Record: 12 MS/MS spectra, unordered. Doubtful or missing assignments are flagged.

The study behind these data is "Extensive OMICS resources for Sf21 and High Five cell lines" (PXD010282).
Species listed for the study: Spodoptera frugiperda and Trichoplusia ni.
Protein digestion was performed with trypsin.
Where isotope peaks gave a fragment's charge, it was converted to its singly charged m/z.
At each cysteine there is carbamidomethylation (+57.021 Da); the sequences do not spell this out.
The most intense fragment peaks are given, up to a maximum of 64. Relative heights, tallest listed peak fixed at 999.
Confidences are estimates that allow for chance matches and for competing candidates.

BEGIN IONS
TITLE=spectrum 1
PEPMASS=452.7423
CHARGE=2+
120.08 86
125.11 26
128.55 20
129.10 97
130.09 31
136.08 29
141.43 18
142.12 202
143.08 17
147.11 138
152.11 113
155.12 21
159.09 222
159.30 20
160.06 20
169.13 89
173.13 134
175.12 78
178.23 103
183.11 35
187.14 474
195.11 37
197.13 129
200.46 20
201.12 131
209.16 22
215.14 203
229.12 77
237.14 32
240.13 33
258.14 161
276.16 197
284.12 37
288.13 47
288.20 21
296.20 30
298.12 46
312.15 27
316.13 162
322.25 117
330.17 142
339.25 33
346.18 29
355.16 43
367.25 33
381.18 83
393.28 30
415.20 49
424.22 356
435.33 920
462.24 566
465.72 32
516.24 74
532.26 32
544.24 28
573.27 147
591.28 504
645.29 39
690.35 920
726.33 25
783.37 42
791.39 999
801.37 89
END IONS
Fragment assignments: 147.11: y1, 276.16: y2, 462.24: y3, 591.28: y4, 690.35: y5, 791.39: y6, 215.14: b2, 129.10: y1-H2O, 130.09: y1-NH3, 258.14: y2-H2O, 573.27: y4-H2O, 197.13: b2-H2O, 296.20: b3-H2O, 187.14: a2, 173.13: internal TV-CO, 183.11: internal TV-H2O, 201.12: internal TV, 229.12: internal VE, 288.13: internal EW-CO, 298.12: internal EW-H2O, 312.15: internal TVE-H2O, 316.13: internal EW, 330.17: internal TVE, 415.20: internal VEW, 516.24: internal TVEW, 159.09: W immonium
Ranked matches: {"LTVEWEK": "almost certain"}
Precursor error: -0.2 ppm; Residues whose order the peaks leave open: none

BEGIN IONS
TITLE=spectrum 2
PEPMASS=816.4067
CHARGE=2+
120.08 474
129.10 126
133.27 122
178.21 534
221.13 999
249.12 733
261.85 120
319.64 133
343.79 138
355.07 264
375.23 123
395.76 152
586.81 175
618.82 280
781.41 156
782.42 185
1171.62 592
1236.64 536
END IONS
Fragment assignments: none made
Ranked matches: unidentified

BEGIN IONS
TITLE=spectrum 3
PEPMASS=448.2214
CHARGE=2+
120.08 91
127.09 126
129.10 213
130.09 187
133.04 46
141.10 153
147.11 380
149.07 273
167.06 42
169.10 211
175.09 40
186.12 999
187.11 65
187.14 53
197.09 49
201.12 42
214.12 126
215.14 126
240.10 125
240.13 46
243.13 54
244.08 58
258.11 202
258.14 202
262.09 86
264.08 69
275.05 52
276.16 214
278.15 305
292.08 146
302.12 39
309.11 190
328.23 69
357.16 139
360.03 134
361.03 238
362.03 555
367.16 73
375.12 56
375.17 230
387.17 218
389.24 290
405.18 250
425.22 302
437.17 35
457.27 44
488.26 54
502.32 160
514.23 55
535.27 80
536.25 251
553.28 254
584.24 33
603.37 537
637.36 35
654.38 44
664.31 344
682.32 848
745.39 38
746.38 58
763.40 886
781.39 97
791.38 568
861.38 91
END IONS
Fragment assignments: 147.11: y1, 278.15: y2, 425.22: y3, 553.28: y4, 682.32: y5, 781.39: y6, 214.12: b2, 129.10: y1-H2O, 130.09: y1-NH3, 535.27: y4-H2O, 536.25: y4-NH3, 664.31: y5-H2O, 197.09: b2-NH3, 186.12: a2, 387.17: internal EQF-H2O, 405.18: internal EQF, 120.08: F immonium
Ranked matches: {"NVEQFMK": "almost certain"}
Precursor error: +1.5 ppm; Residues whose order the peaks leave open: none

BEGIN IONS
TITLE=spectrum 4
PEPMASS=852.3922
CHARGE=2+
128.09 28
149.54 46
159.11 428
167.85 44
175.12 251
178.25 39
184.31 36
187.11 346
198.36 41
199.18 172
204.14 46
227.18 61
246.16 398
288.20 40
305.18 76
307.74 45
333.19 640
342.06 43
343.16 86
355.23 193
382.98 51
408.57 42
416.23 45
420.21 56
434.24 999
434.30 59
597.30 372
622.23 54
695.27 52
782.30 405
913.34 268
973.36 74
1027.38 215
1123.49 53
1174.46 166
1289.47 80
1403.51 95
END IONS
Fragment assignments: none made
Ranked matches: none found

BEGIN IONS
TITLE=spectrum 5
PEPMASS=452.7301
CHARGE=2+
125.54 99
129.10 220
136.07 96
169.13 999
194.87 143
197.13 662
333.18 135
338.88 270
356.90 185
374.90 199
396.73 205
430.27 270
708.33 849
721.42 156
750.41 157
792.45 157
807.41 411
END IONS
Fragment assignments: none made
Ranked matches: unidentified

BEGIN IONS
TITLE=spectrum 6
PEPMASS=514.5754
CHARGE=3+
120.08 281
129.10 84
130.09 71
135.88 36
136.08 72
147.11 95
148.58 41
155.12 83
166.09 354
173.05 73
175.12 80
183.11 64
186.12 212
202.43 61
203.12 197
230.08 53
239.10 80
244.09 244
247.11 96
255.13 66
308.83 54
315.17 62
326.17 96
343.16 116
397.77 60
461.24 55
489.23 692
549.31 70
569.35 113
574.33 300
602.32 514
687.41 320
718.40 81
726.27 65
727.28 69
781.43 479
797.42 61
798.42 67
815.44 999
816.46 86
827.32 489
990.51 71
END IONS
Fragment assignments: none made
Ranked matches: not identified

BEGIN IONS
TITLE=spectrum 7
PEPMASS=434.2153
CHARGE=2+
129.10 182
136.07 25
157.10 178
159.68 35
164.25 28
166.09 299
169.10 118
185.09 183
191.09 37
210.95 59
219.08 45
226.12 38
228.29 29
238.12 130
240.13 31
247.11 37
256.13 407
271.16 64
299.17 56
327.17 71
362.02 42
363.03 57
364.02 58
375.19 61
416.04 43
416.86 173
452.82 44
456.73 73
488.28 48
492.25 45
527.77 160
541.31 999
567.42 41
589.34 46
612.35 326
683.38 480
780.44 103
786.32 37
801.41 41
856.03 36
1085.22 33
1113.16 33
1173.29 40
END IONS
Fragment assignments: none made
Ranked matches: unidentified

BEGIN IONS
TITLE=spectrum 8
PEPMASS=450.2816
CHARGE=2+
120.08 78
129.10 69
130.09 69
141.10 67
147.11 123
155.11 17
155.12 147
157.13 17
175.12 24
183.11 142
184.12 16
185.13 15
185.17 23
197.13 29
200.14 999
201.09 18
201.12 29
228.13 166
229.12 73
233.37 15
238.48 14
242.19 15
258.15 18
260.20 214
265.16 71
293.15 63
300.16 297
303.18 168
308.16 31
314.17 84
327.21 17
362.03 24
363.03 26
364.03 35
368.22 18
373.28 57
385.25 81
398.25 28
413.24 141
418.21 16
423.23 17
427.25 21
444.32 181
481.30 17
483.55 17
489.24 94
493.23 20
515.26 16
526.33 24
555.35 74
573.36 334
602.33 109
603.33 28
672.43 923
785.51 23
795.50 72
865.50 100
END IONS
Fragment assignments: 147.11: y1, 260.20: y2, 373.28: y3, 444.32: y4, 573.36: y5, 672.43: y6, 785.51: y7, 228.13: b2, 327.21: b3, 129.10: y1-H2O, 130.09: y1-NH3, 242.19: y2-H2O, 555.35: y5-H2O, 200.14: a2, 157.13: internal AL-CO, 185.13: internal AL, 201.09: internal EA, 201.12: internal VE-CO, 229.12: internal VE, 300.16: internal VEA, 314.17: internal EAL, 413.24: internal IVEA, 427.25: internal EALL
Ranked matches: {"NIVEALLK": "almost certain"}
Precursor error: -0.1 ppm; Residues whose order the peaks leave open: none

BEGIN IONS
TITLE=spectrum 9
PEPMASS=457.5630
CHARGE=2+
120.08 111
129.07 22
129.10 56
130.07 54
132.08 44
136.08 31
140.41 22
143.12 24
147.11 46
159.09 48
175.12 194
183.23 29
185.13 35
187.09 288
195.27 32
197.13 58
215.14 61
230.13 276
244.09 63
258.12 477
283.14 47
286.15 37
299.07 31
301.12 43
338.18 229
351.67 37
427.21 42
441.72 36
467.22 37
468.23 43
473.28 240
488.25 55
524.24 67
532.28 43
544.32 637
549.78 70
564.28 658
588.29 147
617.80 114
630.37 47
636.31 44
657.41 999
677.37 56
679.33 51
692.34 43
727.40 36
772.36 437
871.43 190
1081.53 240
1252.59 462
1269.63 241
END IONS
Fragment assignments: none made
Ranked matches: none found

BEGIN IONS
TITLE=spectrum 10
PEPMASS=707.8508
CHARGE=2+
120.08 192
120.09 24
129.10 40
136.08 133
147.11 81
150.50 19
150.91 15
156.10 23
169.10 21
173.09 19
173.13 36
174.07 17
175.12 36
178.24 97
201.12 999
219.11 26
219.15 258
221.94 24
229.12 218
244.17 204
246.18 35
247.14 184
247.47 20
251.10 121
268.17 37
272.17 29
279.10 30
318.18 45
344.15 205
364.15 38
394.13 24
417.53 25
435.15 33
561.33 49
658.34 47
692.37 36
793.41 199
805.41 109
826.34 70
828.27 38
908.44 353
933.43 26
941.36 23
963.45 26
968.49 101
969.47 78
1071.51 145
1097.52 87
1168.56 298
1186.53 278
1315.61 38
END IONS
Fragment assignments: 147.11: y1, 244.17: y2, 658.34: y6, 805.41: y7, 968.49: y8, 1097.52: y9, 1168.56: y10, 1315.61: y11, 247.14: b2, 318.18: b3, 129.10: y1-H2O, 219.15: a2, 364.15: internal AEY, 120.08: F immonium, 136.08: Y immonium
Ranked matches: {"VFAEYFGEEVPK": "highly likely"}
Precursor error: +3.8 ppm; Residues whose order the peaks leave open: G7-V10

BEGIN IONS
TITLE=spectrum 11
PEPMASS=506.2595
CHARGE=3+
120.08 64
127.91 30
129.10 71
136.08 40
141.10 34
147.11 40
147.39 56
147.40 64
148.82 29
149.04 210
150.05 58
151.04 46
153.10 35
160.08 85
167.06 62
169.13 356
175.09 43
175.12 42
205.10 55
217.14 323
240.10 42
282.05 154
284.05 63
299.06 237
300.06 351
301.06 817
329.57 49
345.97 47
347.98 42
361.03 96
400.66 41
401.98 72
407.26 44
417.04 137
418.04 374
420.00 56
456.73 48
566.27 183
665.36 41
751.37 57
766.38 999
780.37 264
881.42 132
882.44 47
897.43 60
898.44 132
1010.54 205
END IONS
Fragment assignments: none made
Ranked matches: no reliable match

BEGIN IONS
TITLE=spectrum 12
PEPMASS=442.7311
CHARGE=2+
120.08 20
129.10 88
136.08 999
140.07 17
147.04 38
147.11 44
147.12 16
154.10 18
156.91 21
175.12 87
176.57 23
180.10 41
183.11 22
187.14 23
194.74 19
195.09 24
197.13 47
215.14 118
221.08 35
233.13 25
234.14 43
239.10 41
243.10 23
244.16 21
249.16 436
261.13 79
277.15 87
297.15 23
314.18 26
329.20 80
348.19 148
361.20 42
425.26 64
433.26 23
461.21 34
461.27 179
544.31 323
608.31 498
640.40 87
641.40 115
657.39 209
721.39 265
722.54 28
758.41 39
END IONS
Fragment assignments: 147.11: y1, 234.14: y2, 348.19: y3, 461.27: y4, 608.31: y5, 721.39: y6, 361.20: y6 2+, 277.15: b2, 129.10: y1-H2O, 544.31: y5-CH4SO, 657.39: y6-CH4SO, 329.20: y6-CH4SO 2+, 249.16: a2, 233.13: internal LM[Oxidation]-CO, 261.13: internal LM[Oxidation], 136.08: Y immonium
Ranked matches: {"YLM[Oxidation]LNSK": "almost certain"}
Precursor error: +0.3 ppm; Residues whose order the peaks leave open: none